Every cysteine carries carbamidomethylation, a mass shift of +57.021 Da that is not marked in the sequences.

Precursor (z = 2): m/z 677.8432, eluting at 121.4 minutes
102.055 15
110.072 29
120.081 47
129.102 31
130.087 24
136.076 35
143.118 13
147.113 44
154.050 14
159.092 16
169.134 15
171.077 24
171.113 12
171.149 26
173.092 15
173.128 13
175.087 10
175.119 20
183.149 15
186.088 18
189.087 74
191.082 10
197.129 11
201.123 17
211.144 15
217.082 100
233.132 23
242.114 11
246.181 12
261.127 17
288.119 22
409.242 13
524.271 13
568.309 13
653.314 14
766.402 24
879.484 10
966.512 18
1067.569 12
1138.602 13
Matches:
#1 SEATSILEDYVK: near certain, 99%
Chemical formula: C59H95N13O23
Monoisotopic mass: 1353.6664 Da
Explained intensity: 59%
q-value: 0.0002
Protein's organism: Caenorhabditis elegans
Residues the ladder does not order: S1-E2
Peak assignments:
  217.082 b2
  189.087 a2
  147.113 y1
  136.076 imm. Y
  129.102 y1-H2O
  766.402 y6
  130.087 y1-NH3
  288.119 b3
  966.512 y8
  201.123 SI internal
  173.092 AT internal
  102.055 imm. E
  653.314 y5
  409.242 y3
  524.271 y4
  173.128 SI-CO internal
  1138.602 y10
  246.181 y2
  1067.569 y9
  879.484 y7

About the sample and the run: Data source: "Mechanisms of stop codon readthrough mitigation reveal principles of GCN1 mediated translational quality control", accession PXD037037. Organisms in this study: Caenorhabditis elegans and Homo sapiens. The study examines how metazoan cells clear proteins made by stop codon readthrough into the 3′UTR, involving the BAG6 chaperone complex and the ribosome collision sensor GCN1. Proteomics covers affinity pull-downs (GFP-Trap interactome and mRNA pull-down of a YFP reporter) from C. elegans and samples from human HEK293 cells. Digestion protease: trypsin. Fragmentation: HCD; instrument: Q Exactive HF.